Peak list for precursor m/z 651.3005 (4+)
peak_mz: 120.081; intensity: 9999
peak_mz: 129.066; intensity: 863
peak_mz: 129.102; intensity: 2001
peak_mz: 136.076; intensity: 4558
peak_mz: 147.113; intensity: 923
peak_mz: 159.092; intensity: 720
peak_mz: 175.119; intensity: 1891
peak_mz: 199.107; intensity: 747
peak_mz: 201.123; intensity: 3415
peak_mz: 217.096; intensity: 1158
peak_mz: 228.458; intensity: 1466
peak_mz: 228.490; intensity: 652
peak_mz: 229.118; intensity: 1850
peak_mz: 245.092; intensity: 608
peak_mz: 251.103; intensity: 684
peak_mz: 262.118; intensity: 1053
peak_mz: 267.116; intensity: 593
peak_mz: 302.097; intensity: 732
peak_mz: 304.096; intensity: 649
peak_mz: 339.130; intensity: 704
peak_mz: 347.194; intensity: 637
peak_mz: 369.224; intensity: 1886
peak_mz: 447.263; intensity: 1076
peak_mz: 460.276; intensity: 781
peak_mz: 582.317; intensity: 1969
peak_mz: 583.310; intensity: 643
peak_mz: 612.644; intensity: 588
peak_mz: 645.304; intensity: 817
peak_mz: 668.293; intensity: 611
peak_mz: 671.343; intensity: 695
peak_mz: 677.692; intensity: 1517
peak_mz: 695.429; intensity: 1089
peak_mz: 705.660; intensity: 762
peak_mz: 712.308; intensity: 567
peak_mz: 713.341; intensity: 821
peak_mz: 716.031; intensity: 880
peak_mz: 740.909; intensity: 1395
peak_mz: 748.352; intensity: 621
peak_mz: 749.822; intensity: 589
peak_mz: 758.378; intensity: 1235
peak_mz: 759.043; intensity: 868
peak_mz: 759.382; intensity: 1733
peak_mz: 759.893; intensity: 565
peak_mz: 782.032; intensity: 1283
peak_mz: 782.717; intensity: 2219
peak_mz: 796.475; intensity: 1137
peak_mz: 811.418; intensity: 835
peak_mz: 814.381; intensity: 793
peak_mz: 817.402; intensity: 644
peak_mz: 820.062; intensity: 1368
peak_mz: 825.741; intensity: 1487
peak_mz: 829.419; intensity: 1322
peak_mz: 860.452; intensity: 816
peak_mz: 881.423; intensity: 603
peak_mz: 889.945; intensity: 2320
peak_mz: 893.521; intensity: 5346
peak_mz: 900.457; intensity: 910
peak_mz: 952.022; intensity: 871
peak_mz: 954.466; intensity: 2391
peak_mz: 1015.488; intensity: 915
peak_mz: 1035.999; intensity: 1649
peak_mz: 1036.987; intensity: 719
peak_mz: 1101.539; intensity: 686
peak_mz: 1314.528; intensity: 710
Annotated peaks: y1 +K (147.113), y3 +AE (347.194), y4 +L (460.276), y15^2 (889.945), y16^2 +E (954.466), y17^2 +Y (1035.999), b2 +VE (229.118), y1-H2O (129.102), a2 (201.123), int(EGD) (302.097), int(GDM) (304.096), immonium Y (136.076)
Putative peptide: VEGDMYESANNRAEYYHLLAEK 0.90
PTMs: none; Precursor mass error: -2.9 ppm; Share of listed intensity explained: 25%; Bond coverage: 7 of 21; From protein: Histone acetyltransferase p300 (EP300, Q09472); Protein's organism: Homo sapiens

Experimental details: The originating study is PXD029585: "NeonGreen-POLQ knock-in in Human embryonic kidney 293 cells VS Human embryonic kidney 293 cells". organism=Homo sapiens. Conditions of this sample: strain: HEK-293T; material: nuclear extract; extract: mNeonGreen-Trap immunoprecipitation. Enzymatic digestion was performed using trypsin. The peptide ions were fragmented by HCD; the mass spectrometer was Orbitrap Exploris 480.